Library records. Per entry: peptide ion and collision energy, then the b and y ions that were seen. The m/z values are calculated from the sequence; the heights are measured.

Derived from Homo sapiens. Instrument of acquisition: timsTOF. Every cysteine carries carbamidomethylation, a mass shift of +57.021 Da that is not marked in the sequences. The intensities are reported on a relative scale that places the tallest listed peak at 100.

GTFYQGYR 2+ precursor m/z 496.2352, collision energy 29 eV
306.145	20	b3
338.182	14	y2
395.204	20	y3
523.262	100	y4
597.267	8	b5
686.326	64	y5
817.352	8	b7
833.394	46	y6
934.442	17	y7

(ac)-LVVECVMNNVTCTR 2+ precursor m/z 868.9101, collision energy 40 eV
255.170	28	b2
276.167	8	y2
354.239	16	b3
436.197	20	y3
483.281	41	b4
537.245	100	y4
636.313	9	y5
643.312	24	b5
742.380	24	b6
750.356	18	y6
864.399	43	y7
873.421	9	b7
995.440	18	y8
1094.508	30	y9
1101.507	20	b9
1200.575	22	b10
1254.539	21	y10
1383.581	9	y11
1461.653	15	b12
1482.650	9	y12
1562.701	8	b13

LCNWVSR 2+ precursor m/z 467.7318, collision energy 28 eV
262.151	54	y2
274.122	25	b2
361.219	29	y3
388.165	27	b3
547.299	87	y4
574.244	20	b4
661.342	87	y5
673.313	36	b5
760.345	13	b6
821.372	100	y6

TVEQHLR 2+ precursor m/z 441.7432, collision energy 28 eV
288.203	53	y2
425.262	59	y3
553.320	100	y4
682.363	79	y5
708.367	64	b6
781.432	73	y6

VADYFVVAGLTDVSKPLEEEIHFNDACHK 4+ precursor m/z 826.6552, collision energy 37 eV
284.172	41	y2
286.140	69	b3
449.203	33	b4
514.722	76	y8++
515.240	56	y4
571.264	74	y9++
596.271	100	b5
635.785	67	y10++
695.340	41	b6
744.309	28	y6
794.408	30	b7
865.445	33	b8
869.896	30	y14++
888.483	17	b17++
891.378	33	y7
922.467	18	b9
933.944	74	y15++
977.460	43	y16++
1017.525	54	b19++
1026.994	39	y17++
1028.437	48	y8
1035.551	35	b10
1084.507	35	y18++
1135.031	44	y19++
1141.521	17	y9
1191.573	19	y20++
1207.118	21	b22++
1220.084	19	y21++
1255.603	53	y22++
1270.563	18	y10
1305.137	38	y23++

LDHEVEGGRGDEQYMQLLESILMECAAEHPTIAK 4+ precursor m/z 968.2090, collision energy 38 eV
495.220	60	b4
529.334	39	y5
549.274	73	y10++
583.265	76	b11++
594.288	53	b5
666.393	54	y6
735.858	57	y13++
793.348	95	b14++
795.436	78	y7
835.916	67	y15++
858.868	53	b15++
866.473	43	y8
922.897	78	b16++
937.510	26	y9
956.979	47	y17++
979.439	43	b17++
1035.981	100	b18++
1097.541	44	y10
1144.018	74	b20++
1257.103	52	b22++
1357.624	44	y12

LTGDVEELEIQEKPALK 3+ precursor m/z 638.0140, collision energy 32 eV
215.139	57	b2
387.187	51	b4
428.287	26	y4
486.256	21	b5
528.308	46	y9++
556.382	41	y5
584.850	80	y10++
649.372	51	y11++
685.424	17	y6
713.893	64	y12++
744.341	16	b7
763.427	96	y13++
791.404	30	b14++
813.483	54	y7
849.451	42	y15++
857.425	52	b8
899.975	72	y16++
926.567	100	y8
986.468	23	b9
1055.609	62	y9
1168.694	21	y10

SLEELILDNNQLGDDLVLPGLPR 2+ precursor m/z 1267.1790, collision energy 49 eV
272.172	29	y2
442.277	9	y4
539.330	100	y5
572.293	16	b5
652.414	31	y6
685.377	30	b6
751.482	22	y7
798.461	32	b7
913.488	36	b8
979.594	11	y9
1027.531	14	b9
1264.726	22	y12
1269.632	15	b11

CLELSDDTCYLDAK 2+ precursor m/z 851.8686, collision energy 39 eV
218.150	83	y2
274.122	36	b2
403.165	100	b3
446.261	96	y4
516.249	64	b4
603.281	51	b5
718.308	53	b6
769.355	29	y6
833.335	65	b7
870.403	86	y7
934.382	31	b8
985.430	23	y8
1094.413	64	b9
1100.456	36	y9
1187.489	58	y10
1257.476	65	b10
1300.573	39	y11
1429.615	41	y12

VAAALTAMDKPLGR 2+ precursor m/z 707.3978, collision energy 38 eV
232.140	18	y2
242.150	44	b3
313.187	30	b4
426.271	31	b5
442.277	74	y4
527.319	28	b6
570.372	37	y5
598.356	25	b7
685.399	26	y6
816.440	19	y7
844.423	49	b9
887.477	56	y8
972.518	48	b10
988.524	100	y9
1101.609	54	y10
1172.646	19	y11
1182.655	32	b12
1243.683	14	y12

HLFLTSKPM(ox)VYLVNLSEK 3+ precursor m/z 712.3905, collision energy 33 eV
251.150	55	b2
363.187	55	y3
398.219	34	b3
476.271	55	y4
511.303	40	b4
536.286	92	b9++
590.314	53	y5
612.350	48	b5
667.352	85	b11++
812.934	86	y14++
827.477	24	b7
943.011	100	y16++
1064.599	44	y9

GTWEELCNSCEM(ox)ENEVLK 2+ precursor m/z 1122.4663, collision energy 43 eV
359.265	88	y3
488.308	96	y4
602.351	95	y5
716.325	64	b6
878.429	70	y7
1254.534	100	y10

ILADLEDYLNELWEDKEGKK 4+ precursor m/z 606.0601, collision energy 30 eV
332.229	38	y3
413.239	37	b4
526.324	41	b5
566.803	63	y9++
589.367	32	y5
631.325	30	y10++
655.366	18	b6
688.346	100	y11++
744.888	34	y12++
770.393	23	b7
826.420	31	y13++
933.456	17	b8
948.455	23	y15++
1004.997	28	y16++
1019.516	20	y8
1098.029	25	y18++
1132.600	19	y9